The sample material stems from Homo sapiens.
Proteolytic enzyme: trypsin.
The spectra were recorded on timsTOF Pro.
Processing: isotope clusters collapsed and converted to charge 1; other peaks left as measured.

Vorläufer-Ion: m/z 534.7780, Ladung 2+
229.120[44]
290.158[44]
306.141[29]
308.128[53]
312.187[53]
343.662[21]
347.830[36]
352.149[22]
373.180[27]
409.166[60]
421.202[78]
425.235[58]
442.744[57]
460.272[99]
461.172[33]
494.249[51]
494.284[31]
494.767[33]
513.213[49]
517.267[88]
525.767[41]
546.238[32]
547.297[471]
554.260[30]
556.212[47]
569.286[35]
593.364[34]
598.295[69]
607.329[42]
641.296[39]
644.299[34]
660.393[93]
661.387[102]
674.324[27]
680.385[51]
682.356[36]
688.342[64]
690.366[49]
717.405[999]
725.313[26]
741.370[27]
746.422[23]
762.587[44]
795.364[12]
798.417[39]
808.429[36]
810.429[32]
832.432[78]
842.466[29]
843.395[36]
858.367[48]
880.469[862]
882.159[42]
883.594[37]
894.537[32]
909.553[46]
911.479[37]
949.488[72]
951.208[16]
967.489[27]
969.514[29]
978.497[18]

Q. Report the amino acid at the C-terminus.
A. Arginine [R].

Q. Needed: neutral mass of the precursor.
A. 1067.541 Da, calculated as (m/z − 1.00728) × 2.

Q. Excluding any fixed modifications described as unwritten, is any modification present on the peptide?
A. None.

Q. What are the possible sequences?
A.
- SSYAISWVR, good

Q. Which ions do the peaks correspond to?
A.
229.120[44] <?>
290.158[44] <?>
306.141[29] <?>
308.128[53] <?>
312.187[53] <?>
343.662[21] <?>
347.830[36] <?>
352.149[22] <?>
373.180[27] <?>
409.166[60] <b_4>
421.202[78] <?>
425.235[58] <?>
442.744[57] <?>
460.272[99] <y_3>
461.172[33] <?>
494.249[51] <?>
494.284[31] <?>
494.767[33] <?>
513.213[49] <?>
517.267[88] <?>
525.767[41] <parent-H2O^2>
546.238[32] <?>
547.297[471] <y_4>
554.260[30] <?>
556.212[47] <?>
569.286[35] <?>
593.364[34] <?>
598.295[69] <?>
607.329[42] <?>
641.296[39] <?>
644.299[34] <?>
660.393[93] <y_5>
661.387[102] <?>
674.324[27] <?>
680.385[51] <?>
682.356[36] <?>
688.342[64] <?>
690.366[49] <?>
717.405[999] <?>
725.313[26] <?>
741.370[27] <?>
746.422[23] <?>
762.587[44] <?>
795.364[12] <b_7>
798.417[39] <?>
808.429[36] <?>
810.429[32] <?>
832.432[78] <?>
842.466[29] <?>
843.395[36] <?>
858.367[48] <?>
880.469[862] <?>
882.159[42] <?>
883.594[37] <?>
894.537[32] <?>
909.553[46] <?>
911.479[37] <?>
949.488[72] <?>
951.208[16] <?>
967.489[27] <?>
969.514[29] <?>
978.497[18] <?>